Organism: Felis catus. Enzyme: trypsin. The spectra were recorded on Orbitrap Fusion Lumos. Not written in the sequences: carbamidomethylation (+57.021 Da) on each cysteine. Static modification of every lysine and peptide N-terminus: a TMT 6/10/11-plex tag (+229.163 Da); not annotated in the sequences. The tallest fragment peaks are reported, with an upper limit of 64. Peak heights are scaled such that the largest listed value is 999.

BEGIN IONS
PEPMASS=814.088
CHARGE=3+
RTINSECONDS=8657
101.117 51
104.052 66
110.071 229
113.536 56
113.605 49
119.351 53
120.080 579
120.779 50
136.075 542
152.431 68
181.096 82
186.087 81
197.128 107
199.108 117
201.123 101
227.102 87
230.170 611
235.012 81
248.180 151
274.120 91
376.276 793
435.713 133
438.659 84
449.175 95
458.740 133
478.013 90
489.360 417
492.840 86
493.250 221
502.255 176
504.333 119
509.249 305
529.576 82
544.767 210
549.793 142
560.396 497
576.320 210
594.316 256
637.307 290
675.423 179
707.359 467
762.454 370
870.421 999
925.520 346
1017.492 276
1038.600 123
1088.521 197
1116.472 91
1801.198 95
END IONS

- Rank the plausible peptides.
  SSATMYFANAELYSDALK 0.99

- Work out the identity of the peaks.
  imm. M at 104.052; imm. F at 120.080; imm. Y at 136.075; internal AN at 186.087; cleaved tag at 230.170; y1 at 376.276; y2 at 489.360; y3 at 560.396; b4 at 576.320; y4 at 675.423; b5 at 707.359; y5 at 762.454; b6 at 870.421; y6 at 925.520; b7 at 1017.492; y7 at 1038.600; b8 at 1088.521

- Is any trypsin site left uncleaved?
  No site was missed.

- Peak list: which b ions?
  b4, b5, b6, b7 and b8.

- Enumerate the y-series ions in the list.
  y1, y2, y3, y4, y5, y6 and y7.

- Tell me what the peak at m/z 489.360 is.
  At m/z 489.360 the ion is y2, which denotes the last 2 residues (LK), charge 1+.